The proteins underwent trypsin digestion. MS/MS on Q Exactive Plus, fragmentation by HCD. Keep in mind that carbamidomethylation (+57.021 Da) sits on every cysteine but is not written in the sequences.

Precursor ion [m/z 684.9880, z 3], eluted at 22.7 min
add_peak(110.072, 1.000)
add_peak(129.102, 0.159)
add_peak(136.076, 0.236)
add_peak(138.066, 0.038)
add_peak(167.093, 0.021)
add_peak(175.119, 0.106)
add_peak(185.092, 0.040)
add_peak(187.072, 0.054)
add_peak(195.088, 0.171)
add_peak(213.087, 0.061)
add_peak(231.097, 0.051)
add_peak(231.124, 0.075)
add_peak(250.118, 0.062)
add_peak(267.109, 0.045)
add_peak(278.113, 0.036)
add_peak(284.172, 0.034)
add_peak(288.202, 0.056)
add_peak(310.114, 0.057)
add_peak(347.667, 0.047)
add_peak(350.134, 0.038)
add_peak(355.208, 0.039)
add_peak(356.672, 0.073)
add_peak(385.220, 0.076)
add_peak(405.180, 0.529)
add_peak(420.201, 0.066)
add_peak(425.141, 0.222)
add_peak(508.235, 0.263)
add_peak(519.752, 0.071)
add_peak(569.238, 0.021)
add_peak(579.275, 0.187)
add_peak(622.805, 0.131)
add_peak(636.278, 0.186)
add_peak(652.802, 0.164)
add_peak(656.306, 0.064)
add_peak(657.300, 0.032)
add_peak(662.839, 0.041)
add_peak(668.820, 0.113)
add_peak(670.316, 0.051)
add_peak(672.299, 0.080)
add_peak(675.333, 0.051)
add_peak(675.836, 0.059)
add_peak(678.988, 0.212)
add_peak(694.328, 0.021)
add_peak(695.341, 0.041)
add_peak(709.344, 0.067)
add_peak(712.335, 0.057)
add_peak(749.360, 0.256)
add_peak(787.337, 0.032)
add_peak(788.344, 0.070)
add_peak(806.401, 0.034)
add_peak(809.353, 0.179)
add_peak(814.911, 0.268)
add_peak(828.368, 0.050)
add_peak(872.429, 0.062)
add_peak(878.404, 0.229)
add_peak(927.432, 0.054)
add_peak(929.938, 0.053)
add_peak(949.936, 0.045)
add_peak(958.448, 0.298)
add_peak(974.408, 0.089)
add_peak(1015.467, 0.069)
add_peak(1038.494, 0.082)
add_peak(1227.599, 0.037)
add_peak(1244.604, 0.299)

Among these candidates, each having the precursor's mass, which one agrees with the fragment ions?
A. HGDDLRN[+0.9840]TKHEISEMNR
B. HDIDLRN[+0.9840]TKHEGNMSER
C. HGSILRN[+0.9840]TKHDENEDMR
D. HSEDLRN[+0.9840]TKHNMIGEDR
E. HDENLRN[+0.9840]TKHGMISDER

The answer is A.

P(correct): 98%
Fragment assignments: 110.072 (immonium H) | 405.180 (b7++) | 1244.604 (y10) | 958.448 (y16++) | 814.911 (y13++) | 508.235 (y8++) | 749.360 (y6) | 878.404 (y7) | 425.141 (b4) | 678.988 (precursor-H2O+++) | 579.275 (b10-H2O++) | 636.278 (y5) | 809.353 (b7) | 195.088 (b2) | 652.802 (b11++) | 622.805 (y10++) | 175.119 (y1) | 1038.494 (b9) | 385.220 (int(DLR)) | 519.752 (b9++) | 1015.467 (y8) | 709.344 (b12++) | 420.201 (y3) | 872.429 (y14++) | 310.114 (b3) | 929.938 (y15++) | 347.667 (b6++) | 949.936 (y16-NH3++) | 267.109 (int(HE)) | 806.401 (y13-NH3++) | 167.093 (a2) | 694.328 (b6)